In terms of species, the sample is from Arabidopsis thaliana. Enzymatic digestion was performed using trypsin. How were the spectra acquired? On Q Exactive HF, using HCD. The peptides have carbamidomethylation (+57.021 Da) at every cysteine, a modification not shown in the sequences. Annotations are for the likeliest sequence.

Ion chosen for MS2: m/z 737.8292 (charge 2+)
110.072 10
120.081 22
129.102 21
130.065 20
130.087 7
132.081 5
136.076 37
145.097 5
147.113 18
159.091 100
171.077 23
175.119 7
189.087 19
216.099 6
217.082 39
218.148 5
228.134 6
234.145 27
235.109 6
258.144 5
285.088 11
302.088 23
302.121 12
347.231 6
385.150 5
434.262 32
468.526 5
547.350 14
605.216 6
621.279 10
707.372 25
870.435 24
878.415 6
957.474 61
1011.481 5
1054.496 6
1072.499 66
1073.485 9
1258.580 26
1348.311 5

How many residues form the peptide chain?
A total of 12 residues.

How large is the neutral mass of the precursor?
Neutral mass = 2 × (m/z − 1.00728) = 1473.644 Da.

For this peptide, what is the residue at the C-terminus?
The residue is lysine (K).

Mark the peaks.
129.102 y1-H2O+
130.087 y1-NH3+
136.076 imm. Y
147.113 y1+
159.091 imm. W
189.087 a2+
217.082 b2+
234.145 y2+
347.231 y3+
385.150 b3-H2O+
434.262 y4+
547.350 y5+
605.216 b5+
621.279 y10-NH3++
707.372 y6+
870.435 y7+
957.474 y8+
1054.496 y9-H2O+
1072.499 y9+
1258.580 y10+

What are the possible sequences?
* TDWDSYCLSLSK, 99%

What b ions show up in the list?
b2 and b5.

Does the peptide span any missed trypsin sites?
Zero missed sites.

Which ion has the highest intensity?
The peak at m/z 159.091 is the ion imm. W, which here means the immonium ion of tryptophan.

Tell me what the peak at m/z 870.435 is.
At m/z 870.435 the ion is y7+, which denotes the last 7 residues (YCLSLSK), charge 1+.